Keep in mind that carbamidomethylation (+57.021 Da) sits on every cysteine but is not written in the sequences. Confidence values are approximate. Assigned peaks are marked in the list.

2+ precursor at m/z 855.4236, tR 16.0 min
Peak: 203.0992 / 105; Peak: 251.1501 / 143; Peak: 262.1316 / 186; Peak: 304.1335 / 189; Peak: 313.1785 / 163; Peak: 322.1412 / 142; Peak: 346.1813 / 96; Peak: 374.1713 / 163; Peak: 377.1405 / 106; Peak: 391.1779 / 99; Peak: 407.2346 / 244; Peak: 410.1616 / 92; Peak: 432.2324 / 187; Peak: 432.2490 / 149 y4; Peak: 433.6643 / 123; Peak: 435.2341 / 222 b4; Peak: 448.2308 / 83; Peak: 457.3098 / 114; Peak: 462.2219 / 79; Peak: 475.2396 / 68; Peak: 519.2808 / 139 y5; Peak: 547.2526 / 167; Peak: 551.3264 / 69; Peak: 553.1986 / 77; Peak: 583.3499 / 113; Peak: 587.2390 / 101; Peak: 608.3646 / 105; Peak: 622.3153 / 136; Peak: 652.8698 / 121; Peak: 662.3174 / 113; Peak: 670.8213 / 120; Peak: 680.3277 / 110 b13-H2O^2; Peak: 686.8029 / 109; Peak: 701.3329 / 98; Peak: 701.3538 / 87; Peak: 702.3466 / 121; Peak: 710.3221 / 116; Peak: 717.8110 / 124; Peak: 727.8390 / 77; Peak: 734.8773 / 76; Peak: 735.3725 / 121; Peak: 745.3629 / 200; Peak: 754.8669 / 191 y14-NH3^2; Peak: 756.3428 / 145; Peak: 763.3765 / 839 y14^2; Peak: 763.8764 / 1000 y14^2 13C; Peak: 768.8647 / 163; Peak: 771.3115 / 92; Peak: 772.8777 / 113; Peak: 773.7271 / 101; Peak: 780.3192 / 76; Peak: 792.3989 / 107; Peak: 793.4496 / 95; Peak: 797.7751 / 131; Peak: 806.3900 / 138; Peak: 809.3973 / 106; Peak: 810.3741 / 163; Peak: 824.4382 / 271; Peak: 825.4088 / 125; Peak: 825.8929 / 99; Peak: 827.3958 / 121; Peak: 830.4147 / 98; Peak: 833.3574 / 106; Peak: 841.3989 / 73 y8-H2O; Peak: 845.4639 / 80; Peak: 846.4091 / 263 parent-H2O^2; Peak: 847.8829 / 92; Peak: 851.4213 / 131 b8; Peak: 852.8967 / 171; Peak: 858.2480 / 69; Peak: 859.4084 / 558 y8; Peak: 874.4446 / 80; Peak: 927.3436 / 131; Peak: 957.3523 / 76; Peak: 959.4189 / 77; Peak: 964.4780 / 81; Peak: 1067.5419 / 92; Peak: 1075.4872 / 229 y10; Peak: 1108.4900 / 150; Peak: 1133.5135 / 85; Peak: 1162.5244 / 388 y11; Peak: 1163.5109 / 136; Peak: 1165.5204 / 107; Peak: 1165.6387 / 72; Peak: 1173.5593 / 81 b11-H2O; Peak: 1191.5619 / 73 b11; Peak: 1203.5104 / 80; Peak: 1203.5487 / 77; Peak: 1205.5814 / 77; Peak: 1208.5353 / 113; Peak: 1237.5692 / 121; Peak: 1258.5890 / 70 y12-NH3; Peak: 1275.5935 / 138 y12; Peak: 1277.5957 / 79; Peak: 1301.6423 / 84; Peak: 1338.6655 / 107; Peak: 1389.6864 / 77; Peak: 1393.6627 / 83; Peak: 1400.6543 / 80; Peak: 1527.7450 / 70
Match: SPHLLSSEPNESVADK - 0.90
PTMs: none | Monoisotopic mass: 1708.8268 Da | Precursor mass error: +3.4 ppm | Backbone bonds with an ion: 7 of 15 | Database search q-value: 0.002 | Source protein: Interferon-gamma-inducible GTPase 10 (Gm12250, Q0GUM3) | Residues: 345-360 | Order not shown by the fragments: S1-P2, H3-L4, S7-E8, P9-E11, V13-K16

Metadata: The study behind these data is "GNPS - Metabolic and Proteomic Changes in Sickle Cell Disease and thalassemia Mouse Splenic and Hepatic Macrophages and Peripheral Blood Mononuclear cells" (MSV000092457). The material is from Mus musculus. Experimental condition: material: spleen macrophages; health: beta-thalassemia; genotype: Hbbth3/+ (heterozygous beta1/beta2 globin deletion). Digest: trypsin. Run on timsTOF Pro 2.